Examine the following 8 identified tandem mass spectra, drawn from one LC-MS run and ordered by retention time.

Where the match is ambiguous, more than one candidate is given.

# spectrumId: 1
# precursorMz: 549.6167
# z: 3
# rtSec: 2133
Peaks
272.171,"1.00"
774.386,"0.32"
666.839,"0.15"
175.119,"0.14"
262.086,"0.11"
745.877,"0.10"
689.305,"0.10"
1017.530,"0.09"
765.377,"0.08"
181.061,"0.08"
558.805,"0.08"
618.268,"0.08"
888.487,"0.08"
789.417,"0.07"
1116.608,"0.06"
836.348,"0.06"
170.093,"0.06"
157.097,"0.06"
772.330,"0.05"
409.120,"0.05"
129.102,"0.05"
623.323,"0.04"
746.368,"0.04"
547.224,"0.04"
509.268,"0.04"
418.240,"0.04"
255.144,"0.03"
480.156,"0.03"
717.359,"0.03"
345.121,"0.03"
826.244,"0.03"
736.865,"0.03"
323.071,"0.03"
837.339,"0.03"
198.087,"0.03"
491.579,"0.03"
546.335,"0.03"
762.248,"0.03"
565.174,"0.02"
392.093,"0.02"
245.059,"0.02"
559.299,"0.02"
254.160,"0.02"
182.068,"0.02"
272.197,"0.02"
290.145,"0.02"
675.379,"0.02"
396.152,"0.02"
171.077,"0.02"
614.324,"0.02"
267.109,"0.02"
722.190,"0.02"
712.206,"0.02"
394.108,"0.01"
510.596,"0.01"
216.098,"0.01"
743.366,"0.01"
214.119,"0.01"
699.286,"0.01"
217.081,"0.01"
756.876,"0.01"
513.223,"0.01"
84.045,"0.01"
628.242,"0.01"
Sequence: VGGTSEVEVNEKKDR
Posterior probability: 99%
Competing matches: n/a
Identified fragments: imm(E-H2O) 84.05; a2 129.10; b2 157.10; y1 175.12; int(GGT-H2O) 198.09; b3 214.12; int(GGT) 216.10; int(SE) 217.08; y2 290.15; y3 418.24; y8++ 509.27; b6-H2O 513.22; y4 546.34; y9++ 558.81; y10-H2O++ 614.32; y10++ 623.32; y11++ 666.84; y5 675.38; y12++ 717.36; b14++ 736.87; y13++ 745.88; y14-H2O++ 765.38; y14++ 774.39; y6 789.42; y7 888.49; y8 1017.53; y9 1116.61
Probably mixed in: NM(ox)M(ox)AAC(cam)DPR, 2+, precursor 549.21. Ions: b2 262.09; y2 272.17; b3 409.12; b4 480.16; y4 547.22; y5 618.27; y6 689.31

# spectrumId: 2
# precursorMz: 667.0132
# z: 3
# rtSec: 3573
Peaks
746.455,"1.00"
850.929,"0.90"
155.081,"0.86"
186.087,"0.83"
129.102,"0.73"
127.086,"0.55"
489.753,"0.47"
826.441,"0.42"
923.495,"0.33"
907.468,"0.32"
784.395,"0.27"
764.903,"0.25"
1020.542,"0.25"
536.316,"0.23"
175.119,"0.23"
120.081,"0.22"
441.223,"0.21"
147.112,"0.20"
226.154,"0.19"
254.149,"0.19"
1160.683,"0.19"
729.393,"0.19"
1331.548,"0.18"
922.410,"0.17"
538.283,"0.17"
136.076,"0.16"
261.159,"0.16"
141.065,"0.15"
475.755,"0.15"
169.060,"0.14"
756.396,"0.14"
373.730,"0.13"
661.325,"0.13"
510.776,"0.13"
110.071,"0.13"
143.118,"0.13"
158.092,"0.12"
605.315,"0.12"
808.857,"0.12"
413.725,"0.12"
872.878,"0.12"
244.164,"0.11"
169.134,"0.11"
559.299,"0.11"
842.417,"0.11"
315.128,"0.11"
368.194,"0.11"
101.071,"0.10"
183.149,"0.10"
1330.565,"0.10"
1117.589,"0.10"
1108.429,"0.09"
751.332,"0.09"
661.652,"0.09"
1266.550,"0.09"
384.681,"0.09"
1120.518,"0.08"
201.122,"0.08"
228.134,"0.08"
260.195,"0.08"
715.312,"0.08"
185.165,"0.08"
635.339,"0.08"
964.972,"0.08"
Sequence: ANIGDC(cam)HATGQKPLTFLR
Posterior probability: 90%
Competing matches: n/a
Identified fragments: imm(Q) 101.07; imm(H) 110.07; imm(F) 120.08; a2 158.09; b2-NH3 169.06; y1 175.12; b2 186.09; y6++ 373.73; y4 536.32; y16+++ 605.32; y6 746.46; y13-NH3++ 756.40; y13++ 764.90; y15-NH3++ 842.42; y15++ 850.93; y16++ 907.47; y10 1160.68

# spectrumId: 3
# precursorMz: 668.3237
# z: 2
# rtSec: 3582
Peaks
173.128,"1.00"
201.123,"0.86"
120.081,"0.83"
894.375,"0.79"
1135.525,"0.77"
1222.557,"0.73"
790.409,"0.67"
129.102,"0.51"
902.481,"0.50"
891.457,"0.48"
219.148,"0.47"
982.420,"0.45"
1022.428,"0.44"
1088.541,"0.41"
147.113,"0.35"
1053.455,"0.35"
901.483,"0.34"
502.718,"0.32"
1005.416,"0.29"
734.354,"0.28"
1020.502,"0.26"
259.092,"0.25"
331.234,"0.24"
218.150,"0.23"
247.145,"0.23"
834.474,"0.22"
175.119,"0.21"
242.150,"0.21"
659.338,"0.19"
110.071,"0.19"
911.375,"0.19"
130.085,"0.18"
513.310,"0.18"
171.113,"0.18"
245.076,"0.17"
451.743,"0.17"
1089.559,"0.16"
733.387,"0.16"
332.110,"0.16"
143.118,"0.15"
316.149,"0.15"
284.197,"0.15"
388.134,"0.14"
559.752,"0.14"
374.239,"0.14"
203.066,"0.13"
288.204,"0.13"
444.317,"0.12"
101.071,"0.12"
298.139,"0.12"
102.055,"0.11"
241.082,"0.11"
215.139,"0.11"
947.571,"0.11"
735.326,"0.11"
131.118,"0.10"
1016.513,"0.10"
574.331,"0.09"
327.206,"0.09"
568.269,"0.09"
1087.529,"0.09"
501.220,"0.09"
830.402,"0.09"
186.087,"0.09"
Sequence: LSDETGC(cam)EILAK
Posterior probability: 90%
Competing matches: n/a
Identified fragments: imm(E) 102.06; y1-H2O 129.10; y1-NH3 130.09; y1 147.11; a2 173.13; b2 201.12; y2 218.15; b3-H2O 298.14; b3 316.15; y3 331.23; int(SDE) 332.11; y4 444.32; y10-NH3++ 559.75; y10++ 568.27; y6 733.39; y7 790.41; y8 891.46; b9 1005.42; y9 1020.50; y10 1135.53; y11 1222.56

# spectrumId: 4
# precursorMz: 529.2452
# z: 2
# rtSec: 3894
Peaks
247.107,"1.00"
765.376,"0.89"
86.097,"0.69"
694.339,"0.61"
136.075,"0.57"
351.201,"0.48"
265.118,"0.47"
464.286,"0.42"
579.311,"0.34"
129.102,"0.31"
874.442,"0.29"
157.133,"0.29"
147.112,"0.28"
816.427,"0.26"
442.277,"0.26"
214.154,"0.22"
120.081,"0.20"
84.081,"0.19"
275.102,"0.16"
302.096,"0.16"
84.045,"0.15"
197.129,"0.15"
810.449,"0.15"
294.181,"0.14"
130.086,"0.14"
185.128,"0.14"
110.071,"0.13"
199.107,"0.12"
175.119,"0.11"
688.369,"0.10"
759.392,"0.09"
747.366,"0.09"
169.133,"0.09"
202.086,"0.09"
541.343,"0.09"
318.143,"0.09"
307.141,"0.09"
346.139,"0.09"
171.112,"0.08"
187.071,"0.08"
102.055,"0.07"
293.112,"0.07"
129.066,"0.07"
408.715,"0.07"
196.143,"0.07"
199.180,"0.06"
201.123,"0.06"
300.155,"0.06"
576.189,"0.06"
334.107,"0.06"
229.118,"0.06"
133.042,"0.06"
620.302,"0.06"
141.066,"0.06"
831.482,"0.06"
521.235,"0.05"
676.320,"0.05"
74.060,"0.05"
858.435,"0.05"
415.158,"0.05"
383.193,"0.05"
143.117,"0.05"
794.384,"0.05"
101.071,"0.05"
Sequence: EYADDIGFK
Posterior probability: 99%
Competing matches: n/a
Identified fragments: imm(E-H2O) 84.05; imm(K-NH3) 84.08; imm(L/I) 86.10; a1 102.06; imm(F) 120.08; y1-H2O 129.10; y1-NH3 130.09; imm(Y) 136.08; int(IG-CO) 143.12; y1 147.11; int(IG) 171.11; int(AD) 187.07; int(DI-CO) 201.12; int(DI) 229.12; a2 265.12; b2-H2O 275.10; b2 293.11; y2 294.18; int(ADD) 302.10; b3-H2O 346.14; y3 351.20; y7++ 383.19; y4 464.29; b5-H2O 576.19; y5 579.31; y6 694.34; y7-H2O 747.37; y7 765.38

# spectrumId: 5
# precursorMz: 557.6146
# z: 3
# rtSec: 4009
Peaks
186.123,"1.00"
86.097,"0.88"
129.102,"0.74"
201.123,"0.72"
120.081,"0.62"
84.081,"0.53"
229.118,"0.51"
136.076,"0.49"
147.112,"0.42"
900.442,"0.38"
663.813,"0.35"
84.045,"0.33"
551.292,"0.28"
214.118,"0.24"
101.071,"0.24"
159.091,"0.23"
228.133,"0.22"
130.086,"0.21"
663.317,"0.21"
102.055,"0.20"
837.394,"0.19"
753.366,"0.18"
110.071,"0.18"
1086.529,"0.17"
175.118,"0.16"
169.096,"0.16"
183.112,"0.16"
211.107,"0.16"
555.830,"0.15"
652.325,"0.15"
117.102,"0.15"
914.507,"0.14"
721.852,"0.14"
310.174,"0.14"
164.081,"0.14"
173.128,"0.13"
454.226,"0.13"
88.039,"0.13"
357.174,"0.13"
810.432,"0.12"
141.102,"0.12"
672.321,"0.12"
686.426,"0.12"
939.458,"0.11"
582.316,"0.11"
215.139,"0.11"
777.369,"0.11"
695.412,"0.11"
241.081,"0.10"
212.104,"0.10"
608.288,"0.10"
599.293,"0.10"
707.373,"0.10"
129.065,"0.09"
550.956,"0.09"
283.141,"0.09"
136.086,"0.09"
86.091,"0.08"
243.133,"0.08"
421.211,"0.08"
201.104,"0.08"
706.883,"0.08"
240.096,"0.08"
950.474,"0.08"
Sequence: VEVQEFEDIKSGYK
Posterior probability: 99%
Competing matches: n/a
Identified fragments: imm(E-H2O) 84.05; imm(K-NH3) 84.08; imm(L/I) 86.10; imm(D) 88.04; imm(Q) 101.07; imm(E) 102.06; imm(F) 120.08; y1-H2O 129.10; y1-NH3 130.09; imm(Y) 136.08; y1 147.11; a2 201.12; b2-H2O 211.11; int(VQ) 228.13; b2 229.12; y2 310.17; int(EVQ) 357.17; y4 454.23; y5 582.32; y10-H2O++ 599.29; y10++ 608.29; y11-H2O++ 663.32; y11-NH3++ 663.81; y11++ 672.32; y6 695.41; y12++ 721.85; y13-H2O++ 777.37; y7 810.43; y8 939.46; y9 1086.53

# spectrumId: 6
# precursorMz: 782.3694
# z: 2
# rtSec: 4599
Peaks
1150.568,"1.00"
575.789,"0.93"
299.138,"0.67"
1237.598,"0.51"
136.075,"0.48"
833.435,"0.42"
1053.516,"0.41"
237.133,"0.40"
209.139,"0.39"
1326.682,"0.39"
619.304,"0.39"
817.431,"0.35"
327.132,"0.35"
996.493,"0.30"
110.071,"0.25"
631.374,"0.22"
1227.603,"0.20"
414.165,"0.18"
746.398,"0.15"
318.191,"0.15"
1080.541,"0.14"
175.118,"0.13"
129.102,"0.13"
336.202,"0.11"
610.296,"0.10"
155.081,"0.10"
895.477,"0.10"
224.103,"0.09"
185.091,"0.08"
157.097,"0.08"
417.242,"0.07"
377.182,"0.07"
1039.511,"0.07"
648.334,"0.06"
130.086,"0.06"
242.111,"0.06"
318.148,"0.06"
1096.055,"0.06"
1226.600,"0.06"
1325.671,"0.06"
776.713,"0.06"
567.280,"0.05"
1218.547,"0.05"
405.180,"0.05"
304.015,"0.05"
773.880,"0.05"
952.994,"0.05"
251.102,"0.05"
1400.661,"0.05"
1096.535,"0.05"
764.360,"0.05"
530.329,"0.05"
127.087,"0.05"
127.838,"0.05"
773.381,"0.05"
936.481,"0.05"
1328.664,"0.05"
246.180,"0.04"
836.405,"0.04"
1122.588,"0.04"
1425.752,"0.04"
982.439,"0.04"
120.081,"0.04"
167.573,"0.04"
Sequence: YYSPGYSDTLLER
Posterior probability: 99%
Competing matches: n/a
Identified fragments: int(PG-CO) 127.09; imm(Y) 136.08; int(PG) 155.08; int(SP-CO) 157.10; y1 175.12; int(SP) 185.09; int(SPG-H2O) 224.10; int(SPG) 242.11; int(YS) 251.10; a2 299.14; b2 327.13; b3 414.17; y3 417.24; y4 530.33; y10-NH3++ 567.28; y10++ 575.79; y11-H2O++ 610.30; y11++ 619.30; y5 631.37; y6 746.40; y7 833.44; y8 996.49; y9 1053.52; y10 1150.57; y11 1237.60; y12 1400.66

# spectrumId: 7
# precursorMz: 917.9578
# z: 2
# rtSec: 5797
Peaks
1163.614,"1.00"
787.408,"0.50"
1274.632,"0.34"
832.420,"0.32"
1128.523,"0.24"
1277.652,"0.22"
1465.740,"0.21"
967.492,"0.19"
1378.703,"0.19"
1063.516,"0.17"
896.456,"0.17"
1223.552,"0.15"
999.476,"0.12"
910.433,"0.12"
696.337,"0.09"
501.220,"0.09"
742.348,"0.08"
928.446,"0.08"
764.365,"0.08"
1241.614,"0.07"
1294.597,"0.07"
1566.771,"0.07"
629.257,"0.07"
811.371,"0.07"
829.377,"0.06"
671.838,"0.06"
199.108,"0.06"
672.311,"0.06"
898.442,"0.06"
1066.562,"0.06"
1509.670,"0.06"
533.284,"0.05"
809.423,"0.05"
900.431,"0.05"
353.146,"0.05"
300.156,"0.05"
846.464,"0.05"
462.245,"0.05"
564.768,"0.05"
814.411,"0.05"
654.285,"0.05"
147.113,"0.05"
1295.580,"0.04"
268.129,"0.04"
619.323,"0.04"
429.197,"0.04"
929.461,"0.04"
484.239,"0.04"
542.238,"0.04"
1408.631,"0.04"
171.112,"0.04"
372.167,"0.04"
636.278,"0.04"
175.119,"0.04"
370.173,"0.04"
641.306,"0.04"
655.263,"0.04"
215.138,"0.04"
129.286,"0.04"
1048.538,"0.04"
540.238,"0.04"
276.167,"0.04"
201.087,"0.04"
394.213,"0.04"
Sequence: GNPTSTNPVASIYAWTR
Posterior probability: 99%
Competing matches: n/a
Identified fragments: int(VA) 171.11; y1 175.12; int(PT) 199.11; y2 276.17; b4-NH3 353.15; b4 370.17; y3 462.25; y4 533.28; b6-H2O 540.24; b7-H2O 654.29; b7-NH3 655.26; y5 696.34; y6 809.42; y15++ 832.42; y7 896.46; y8 967.49; y9-H2O 1048.54; y9 1066.56; y10 1163.61; y11 1277.65; y12 1378.70; y13 1465.74; y14 1566.77
Probably mixed in: AYHEQLSVAEITNAC(cam)FEPANQMVK, 3+, precursor 917.44. Ions: y1 147.11; b3 372.17; y5 619.32; b6 742.35; y7 787.41; b7 829.38; b8 928.45; y9 1063.52; b10 1128.52; y10 1223.55; b11 1241.61; y12 1408.63; y13 1509.67

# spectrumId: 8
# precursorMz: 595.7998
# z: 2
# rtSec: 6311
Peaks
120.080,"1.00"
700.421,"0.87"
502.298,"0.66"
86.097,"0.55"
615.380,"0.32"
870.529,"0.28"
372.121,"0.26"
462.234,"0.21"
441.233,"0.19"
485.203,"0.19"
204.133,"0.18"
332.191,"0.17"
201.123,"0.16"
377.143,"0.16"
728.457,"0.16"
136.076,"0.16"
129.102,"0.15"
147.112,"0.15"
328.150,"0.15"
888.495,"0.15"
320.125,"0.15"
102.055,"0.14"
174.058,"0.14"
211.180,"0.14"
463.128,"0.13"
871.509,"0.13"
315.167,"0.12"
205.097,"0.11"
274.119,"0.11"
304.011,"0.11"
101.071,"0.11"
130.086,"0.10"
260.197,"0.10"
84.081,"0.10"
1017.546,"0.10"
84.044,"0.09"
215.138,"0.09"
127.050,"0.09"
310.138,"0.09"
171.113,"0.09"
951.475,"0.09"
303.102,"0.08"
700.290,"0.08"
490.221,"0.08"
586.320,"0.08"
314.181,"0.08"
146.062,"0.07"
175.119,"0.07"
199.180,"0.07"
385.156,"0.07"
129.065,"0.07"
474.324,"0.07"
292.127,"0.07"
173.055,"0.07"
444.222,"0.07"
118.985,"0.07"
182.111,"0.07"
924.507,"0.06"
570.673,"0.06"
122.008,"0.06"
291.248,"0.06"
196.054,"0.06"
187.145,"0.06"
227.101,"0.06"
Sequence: (ac)-MEC(cam)LIGIQGK
Posterior probability: 99%
Competing matches: n/a
Identified fragments: imm(E-H2O) 84.04; imm(K-NH3) 84.08; imm(L/I) 86.10; imm(Q) 101.07; imm(E) 102.06; y1-H2O 129.10; y1-NH3 130.09; a1 146.06; y1 147.11; b1 174.06; y2 204.13; b2 303.10; y3-H2O 314.18; y3-NH3 315.17; y3 332.19; int(C(cam)LIG) 444.22; b3 463.13; y5 502.30; y6 615.38; y7 728.46; y8 888.50; y9 1017.55

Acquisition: The digest was prepared with trypsin. Instrument = Q Exactive HF; fragmentation = HCD.